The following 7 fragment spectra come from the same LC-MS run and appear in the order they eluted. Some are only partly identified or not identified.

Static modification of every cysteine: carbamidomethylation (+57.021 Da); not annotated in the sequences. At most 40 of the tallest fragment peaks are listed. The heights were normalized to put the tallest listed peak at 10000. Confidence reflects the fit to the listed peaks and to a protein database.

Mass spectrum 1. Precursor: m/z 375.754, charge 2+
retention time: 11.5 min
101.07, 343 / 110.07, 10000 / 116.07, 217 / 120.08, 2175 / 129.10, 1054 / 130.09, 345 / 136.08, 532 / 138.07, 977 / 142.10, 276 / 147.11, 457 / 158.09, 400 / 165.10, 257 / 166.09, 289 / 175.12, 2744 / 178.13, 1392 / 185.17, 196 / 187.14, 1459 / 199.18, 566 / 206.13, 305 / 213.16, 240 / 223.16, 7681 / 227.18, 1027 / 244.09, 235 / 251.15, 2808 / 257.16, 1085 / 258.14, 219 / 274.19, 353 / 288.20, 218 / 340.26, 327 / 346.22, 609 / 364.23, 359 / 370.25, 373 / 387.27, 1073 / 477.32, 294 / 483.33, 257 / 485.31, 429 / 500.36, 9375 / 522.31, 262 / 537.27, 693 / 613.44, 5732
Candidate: unidentified

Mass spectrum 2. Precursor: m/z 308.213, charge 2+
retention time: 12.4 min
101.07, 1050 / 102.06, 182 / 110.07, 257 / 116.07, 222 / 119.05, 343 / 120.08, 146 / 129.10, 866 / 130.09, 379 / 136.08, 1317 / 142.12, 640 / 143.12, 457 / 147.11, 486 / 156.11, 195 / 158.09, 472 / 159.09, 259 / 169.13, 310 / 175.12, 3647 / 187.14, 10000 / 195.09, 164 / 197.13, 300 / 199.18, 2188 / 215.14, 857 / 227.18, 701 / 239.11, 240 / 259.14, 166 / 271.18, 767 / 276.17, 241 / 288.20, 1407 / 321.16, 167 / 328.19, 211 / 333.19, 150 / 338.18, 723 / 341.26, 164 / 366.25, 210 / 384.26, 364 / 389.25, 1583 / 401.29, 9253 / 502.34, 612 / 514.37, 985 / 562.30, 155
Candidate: unassigned

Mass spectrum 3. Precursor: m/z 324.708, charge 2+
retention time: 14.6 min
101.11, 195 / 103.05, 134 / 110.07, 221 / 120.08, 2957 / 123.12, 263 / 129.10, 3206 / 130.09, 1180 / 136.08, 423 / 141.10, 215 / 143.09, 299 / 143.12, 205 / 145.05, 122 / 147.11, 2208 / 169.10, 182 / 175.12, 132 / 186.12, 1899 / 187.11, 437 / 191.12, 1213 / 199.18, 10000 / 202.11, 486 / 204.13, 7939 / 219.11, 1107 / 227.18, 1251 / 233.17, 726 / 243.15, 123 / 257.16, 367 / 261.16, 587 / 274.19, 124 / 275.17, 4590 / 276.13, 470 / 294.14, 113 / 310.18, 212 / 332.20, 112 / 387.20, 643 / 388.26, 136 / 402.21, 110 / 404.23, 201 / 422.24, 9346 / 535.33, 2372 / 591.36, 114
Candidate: no peptide assigned

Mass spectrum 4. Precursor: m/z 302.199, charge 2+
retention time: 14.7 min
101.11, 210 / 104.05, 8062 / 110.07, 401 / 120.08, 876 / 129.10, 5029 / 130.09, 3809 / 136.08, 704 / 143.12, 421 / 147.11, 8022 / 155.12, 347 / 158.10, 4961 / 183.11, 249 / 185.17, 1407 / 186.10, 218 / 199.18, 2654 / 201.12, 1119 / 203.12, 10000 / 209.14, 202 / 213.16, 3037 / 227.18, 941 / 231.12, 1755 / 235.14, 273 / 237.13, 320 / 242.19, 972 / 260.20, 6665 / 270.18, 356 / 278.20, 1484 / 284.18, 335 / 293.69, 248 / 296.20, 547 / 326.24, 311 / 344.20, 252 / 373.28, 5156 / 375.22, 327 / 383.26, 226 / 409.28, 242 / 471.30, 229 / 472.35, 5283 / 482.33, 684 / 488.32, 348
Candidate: no peptide assigned

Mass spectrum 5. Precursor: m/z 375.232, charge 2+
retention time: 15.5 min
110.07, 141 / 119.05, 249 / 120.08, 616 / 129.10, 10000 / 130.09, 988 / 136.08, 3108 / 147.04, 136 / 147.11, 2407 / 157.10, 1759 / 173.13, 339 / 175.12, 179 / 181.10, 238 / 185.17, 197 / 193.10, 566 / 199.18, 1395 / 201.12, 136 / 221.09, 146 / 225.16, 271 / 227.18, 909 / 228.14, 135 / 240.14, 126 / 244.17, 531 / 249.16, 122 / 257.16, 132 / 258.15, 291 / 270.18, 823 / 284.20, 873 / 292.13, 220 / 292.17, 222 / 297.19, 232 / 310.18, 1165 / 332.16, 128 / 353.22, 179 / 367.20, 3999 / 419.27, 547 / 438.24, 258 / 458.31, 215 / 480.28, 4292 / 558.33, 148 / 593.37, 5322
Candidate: GVILGYK
How sure: 0.85
Not ruled out: something unlisted 0.15
Labelled peaks: a2 = 129.10, y1-NH3 = 130.09, imm. Y = 136.08, y1 = 147.11, b2 = 157.10, int. GY-CO = 193.10, int. IL-CO = 199.18, int. GY = 221.09, int. IL = 227.18, b3 = 270.18, int. ILG = 284.20, y2-H2O = 292.17, y5(2+) = 297.19, y2 = 310.18, y3 = 367.20, y4 = 480.28, y5 = 593.37

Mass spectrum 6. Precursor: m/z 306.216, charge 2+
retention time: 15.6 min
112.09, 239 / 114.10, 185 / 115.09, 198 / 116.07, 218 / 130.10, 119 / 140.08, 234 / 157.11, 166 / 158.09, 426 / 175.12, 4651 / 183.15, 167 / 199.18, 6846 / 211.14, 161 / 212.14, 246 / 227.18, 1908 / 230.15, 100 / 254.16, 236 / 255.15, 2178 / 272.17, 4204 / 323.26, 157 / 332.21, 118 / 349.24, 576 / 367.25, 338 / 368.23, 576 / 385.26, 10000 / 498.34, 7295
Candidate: none found

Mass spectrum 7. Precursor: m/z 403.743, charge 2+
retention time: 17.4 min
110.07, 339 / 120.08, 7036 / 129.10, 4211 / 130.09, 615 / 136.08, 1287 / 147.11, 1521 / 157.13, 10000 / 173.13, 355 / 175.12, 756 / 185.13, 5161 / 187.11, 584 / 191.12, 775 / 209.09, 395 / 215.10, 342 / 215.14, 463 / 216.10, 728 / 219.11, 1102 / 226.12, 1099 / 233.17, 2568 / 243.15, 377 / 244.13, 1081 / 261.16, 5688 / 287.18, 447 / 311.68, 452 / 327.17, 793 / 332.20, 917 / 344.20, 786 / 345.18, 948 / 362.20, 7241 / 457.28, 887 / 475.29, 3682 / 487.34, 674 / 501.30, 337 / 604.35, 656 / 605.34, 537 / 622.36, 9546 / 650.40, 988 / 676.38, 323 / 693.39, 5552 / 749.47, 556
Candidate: LAFLTNK
How sure: 0.98
Not ruled out: none
Labelled peaks: imm. F = 120.08, y1-H2O = 129.10, y1-NH3 = 130.09, y1 = 147.11, a2 = 157.13, b2 = 185.13, int. AF-CO = 191.12, int. LT = 215.14, int. TN = 216.10, int. AF = 219.11, y2-H2O = 243.15, y2-NH3 = 244.13, y2 = 261.16, y5(2+) = 311.68, b3 = 332.20, y3-H2O = 344.20, y3-NH3 = 345.18, y3 = 362.20, y4-H2O = 457.28, y4 = 475.29, y5-H2O = 604.35, y5-NH3 = 605.34, y5 = 622.36, y6 = 693.39

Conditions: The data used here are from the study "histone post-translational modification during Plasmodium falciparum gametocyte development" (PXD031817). Taxonomy: Plasmodium falciparum 3D7. Conditions of this sample: strain: 3D7; material: gametocytes; extract: acid-extracted histones, in-gel digest. Protease used: trypsin. Acquired on Q Exactive Plus.